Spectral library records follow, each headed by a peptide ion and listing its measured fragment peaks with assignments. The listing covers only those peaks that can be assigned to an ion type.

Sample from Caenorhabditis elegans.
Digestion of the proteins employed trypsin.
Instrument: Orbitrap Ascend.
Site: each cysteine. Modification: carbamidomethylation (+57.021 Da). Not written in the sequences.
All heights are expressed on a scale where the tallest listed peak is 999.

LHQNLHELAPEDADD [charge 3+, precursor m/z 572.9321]
110.071	85 = imm. H
116.034	52 = y(1)-H2O
134.045	506 = y(1)
159.076	109 = int. DA-CO
187.071	226 = int. DA
199.108	67 = int. PE-CO
223.155	50 = a(2)
227.103	165 = int. PE
231.061	186 = y(2)-H2O
249.072	616 = y(2)
251.150	295 = b(2)
302.098	113 = y(3)-H2O
324.119	57 = int. PED-H2O
342.129	695 = int. PED
372.201	63 = b(6)(2+)
413.167	294 = int. APED
436.722	321 = b(7)(2+)
493.264	311 = b(8)(2+)
528.194	300 = int. PEDAD
528.783	999 = b(9)(2+)
577.310	57 = b(10)(2+)
606.337	81 = b(5)
641.830	267 = b(11)(2+)
661.230	58 = y(6)
690.336	78 = b(12)-H2O(2+)
690.837	82 = b(12)-NH3(2+)
699.344	988 = b(12)(2+)
734.863	328 = b(13)(2+)
743.394	101 = b(6)
792.375	216 = b(14)(2+)
872.437	149 = b(7)
985.522	262 = b(8)
1039.535	48 = b(9)-NH3
1056.558	967 = b(9)
Probability correct: 99%